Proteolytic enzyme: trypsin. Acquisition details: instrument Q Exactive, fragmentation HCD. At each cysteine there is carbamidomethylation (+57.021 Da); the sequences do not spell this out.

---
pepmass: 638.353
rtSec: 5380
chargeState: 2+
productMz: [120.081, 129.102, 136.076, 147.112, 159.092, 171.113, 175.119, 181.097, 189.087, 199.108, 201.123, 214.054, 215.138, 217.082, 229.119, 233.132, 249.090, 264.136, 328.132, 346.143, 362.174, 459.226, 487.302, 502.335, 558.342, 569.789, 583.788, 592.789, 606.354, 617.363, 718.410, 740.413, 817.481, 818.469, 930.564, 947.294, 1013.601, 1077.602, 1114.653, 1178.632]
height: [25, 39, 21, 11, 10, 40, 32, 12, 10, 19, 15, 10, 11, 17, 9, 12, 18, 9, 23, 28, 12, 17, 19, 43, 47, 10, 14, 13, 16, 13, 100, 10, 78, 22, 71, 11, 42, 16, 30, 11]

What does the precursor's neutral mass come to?
Computed: 1274.691 Da. Method: (m/z − 1.00728) × 2.

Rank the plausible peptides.
PTM[Oxidation]LVTDLTLR (99%)

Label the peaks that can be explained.
175.119 y1 | 502.335 y4 | 617.363 y5 | 718.410 y6 | 817.481 y7 | 930.564 y8 | 1077.602 y9 | 199.108 b2 | 346.143 b3 | 459.226 b4 | 1013.601 y9-CH4SO | 1114.653 y10-CH4SO | 181.097 b2-H2O | 328.132 b3-H2O | 171.113 a2 | 606.354 precursor-CH4SO 2+ | 189.087 int TD-CO | 201.123 int VT | 215.138 int LT | 217.082 int TD | 229.119 int DL | 249.090 int TM[Oxidation] | 362.174 int TM[Oxidation]L